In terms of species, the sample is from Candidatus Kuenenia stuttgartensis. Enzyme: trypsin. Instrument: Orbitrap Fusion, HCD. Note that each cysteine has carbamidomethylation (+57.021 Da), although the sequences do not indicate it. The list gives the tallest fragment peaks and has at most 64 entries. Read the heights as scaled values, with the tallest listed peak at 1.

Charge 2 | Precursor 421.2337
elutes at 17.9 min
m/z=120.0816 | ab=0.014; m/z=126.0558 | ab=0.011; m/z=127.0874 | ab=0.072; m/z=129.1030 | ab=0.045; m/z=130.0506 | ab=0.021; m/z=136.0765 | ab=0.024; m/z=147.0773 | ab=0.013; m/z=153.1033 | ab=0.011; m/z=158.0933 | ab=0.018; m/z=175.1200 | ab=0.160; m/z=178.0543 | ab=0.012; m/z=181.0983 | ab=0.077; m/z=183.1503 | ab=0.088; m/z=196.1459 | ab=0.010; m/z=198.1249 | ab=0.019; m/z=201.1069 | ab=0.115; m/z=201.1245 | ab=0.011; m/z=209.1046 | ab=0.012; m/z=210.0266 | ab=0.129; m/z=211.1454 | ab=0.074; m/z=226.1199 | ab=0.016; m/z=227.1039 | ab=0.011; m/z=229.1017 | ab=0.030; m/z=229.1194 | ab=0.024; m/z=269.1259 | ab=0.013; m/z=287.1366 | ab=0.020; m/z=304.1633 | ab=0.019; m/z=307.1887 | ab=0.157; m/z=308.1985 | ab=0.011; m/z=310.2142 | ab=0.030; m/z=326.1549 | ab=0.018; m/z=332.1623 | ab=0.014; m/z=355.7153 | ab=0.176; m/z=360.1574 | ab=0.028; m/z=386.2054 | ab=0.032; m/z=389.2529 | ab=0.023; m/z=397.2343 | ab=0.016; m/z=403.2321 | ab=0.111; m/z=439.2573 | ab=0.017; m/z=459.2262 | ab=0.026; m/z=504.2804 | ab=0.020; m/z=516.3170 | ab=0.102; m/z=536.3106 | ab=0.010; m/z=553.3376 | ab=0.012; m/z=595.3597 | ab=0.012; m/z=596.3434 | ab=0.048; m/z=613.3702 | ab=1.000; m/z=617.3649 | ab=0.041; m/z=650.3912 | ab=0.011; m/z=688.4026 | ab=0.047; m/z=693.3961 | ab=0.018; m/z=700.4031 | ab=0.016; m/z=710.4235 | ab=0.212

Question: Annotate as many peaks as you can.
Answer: 175.1200 y_1+ +R, 304.1633 y_2+ +E, 403.2321 y_3+ +V, 516.3170 y_4+ +I, 613.3702 y_5+ +P, 307.1887 y_5++, 710.4235 y_6+ +P, 355.7153 y_6++, 229.1017 b_2+ +MP, 326.1549 b_3+ +P, 158.0933 y_1-NH3+, 287.1366 y_2-NH3+, 386.2054 y_3-NH3+, 595.3597 y_5-H2O+, 596.3434 y_5-NH3+, 693.3961 y_6-NH3+, 201.1069 a_2+, 183.1503 internal PI-CO, 201.1245 internal VE-CO, 211.1454 internal PI, 229.1194 internal VE, 308.1985 internal PPI, 310.2142 internal PIV, 439.2573 internal PIVE, 536.3106 internal PPIVE

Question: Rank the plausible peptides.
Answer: MPPIVER
Confidence: 0.99

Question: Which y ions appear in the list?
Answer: y1, y2, y3, y4, y5 and y6.